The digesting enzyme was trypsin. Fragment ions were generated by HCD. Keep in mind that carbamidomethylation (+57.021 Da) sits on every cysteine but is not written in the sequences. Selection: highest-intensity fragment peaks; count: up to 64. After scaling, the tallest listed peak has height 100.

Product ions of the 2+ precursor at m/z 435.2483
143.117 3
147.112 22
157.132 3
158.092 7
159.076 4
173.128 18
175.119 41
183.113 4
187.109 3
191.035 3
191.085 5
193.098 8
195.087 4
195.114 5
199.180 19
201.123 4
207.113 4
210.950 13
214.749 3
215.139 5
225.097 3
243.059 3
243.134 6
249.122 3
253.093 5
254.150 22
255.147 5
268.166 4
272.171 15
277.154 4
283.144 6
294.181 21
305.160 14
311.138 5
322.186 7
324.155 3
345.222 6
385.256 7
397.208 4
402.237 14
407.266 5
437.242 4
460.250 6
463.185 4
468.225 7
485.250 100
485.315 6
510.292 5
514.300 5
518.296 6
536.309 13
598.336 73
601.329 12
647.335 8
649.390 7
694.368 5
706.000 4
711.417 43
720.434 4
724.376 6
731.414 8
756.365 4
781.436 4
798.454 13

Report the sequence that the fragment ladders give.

Precursor at m/z 435.2483 and 2+, hence neutral mass 868.482 Da.

The y-ion series, read from the C-terminus, with a start of 19.018 (water plus a proton):
y1 175.119: +156.101 = R
y2 322.186: +147.067 = F
y3 485.250: +163.064 = Y
y4 598.336: +113.086 = L/I
y5 711.417: +113.081 = L/I
y6 798.454: +87.037 = S
Delta (MH+ - last y): 71.04 = A

Spectrum assigned to ASLIYFR (calc. 868.481 Da). The ladders do not distinguish L from I.

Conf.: high, 99%
Fragment matches: 158.092 is y1-NH3, 159.076 is b2, 173.128 is int(SL-CO), 175.119 is y1, 183.113 is int(SL-H2O), 201.123 is int(SL), 254.150 is b3-H2O, 277.154 is int(IY), 283.144 is int(YF-CO), 305.160 is y2-NH3, 311.138 is int(YF), 322.186 is y2, 468.225 is y3-NH3, 485.250 is y3, 598.336 is y4, 711.417 is y5, 798.454 is y6